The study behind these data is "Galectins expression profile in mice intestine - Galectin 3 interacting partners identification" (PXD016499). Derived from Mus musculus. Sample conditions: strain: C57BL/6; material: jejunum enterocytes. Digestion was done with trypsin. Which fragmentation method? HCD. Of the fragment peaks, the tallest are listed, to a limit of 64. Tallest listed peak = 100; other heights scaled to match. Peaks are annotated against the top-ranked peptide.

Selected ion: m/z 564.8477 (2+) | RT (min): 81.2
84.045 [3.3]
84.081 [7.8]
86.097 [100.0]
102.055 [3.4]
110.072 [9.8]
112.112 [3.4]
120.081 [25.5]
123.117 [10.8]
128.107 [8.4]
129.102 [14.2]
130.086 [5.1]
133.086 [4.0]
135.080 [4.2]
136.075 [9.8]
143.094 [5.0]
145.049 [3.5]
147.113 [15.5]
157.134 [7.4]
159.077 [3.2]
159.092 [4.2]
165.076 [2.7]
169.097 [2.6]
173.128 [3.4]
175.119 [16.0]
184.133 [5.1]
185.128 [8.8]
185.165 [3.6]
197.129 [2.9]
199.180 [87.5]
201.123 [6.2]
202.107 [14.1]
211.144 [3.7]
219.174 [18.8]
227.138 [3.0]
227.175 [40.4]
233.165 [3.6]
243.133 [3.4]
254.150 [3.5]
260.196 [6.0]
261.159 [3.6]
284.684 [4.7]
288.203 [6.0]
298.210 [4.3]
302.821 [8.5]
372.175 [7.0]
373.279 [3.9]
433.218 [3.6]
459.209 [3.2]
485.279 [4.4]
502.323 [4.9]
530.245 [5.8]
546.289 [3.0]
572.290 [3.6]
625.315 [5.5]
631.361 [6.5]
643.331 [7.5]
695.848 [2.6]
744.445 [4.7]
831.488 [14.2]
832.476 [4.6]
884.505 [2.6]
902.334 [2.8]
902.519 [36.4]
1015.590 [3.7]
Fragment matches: 86.097 (imm L/I); 199.180 (a2); 227.175 (b2); 902.519 (y8); 147.113 (y1); 129.102 (y1-H2O); 831.488 (y7); 185.128 (internal LA); 84.081 (imm K-NH3); 157.134 (internal LA-CO); 372.175 (internal LEE); 631.361 (y5); 201.123 (internal SL); 260.196 (y2); 130.086 (y1-NH3); 502.323 (y4); 744.445 (y6); 298.210 (b3); 373.279 (y3); 1015.590 (y9); 243.133 (internal LE); 102.055 (imm E); 173.128 (internal SL-CO); 84.045 (imm E-H2O); 459.209 (internal SLEE); 159.077 (internal AS); 884.505 (y8-H2O)
Proposed sequence: LLASLEELIK
Certainty: near certain, 99%
Alternative assignments: none in contention
Mods: none | Chemical formula: C52H93N11O16 | Monoisotopic mass: 1127.6802 Da | Intensity explained: 63% | Cleavages seen: 9 of 9 | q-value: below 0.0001 | Residues the ladder does not order: none